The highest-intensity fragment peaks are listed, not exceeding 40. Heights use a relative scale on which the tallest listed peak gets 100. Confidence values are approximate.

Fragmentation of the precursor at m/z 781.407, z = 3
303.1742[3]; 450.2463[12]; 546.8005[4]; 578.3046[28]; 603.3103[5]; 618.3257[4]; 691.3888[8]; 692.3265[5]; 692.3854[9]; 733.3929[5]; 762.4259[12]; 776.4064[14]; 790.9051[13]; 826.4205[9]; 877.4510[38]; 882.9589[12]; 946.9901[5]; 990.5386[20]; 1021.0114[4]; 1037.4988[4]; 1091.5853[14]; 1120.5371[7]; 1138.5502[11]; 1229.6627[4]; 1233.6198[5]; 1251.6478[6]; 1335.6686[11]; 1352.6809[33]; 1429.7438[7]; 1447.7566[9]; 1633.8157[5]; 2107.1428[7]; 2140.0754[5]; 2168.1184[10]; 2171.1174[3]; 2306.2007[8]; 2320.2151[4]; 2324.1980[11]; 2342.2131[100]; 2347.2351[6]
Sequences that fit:
#1 EKFDATMK(+86.04)TLTIDAIQFQR, fairly high
Formula: C104H168N26O33S; Theoretical neutral mass: 2341.1988 Da; Share of listed intensity explained: 77%; Bond coverage: 12 of 18
Fragment assignments: {"303.1742": "y2", "450.2463": "y3", "578.3046": "y4", "691.3888": "y5", "692.3265": "b6", "733.3929": "b12^2", "762.4259": "y6", "790.9051": "b13^2", "826.4205": "b14^2", "877.4510": "y7", "882.9589": "b15^2", "946.9901": "b16^2", "990.5386": "y8", "1037.4988": "b8", "1091.5853": "y9", "1120.5371": "b9-H2O", "1138.5502": "b9", "1233.6198": "b10-H2O", "1352.6809": "b11", "1447.7566": "b12-H2O", "1633.8157": "b14-H2O", "2168.1184": "b18", "2342.2131": "precursor"}

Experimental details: Species of origin: Mus musculus. Peptides were produced with trypsin as the protease. Acquired on timsTOF Pro. Fragment peaks have been charge-reduced to 1+ wherever their charge could be determined.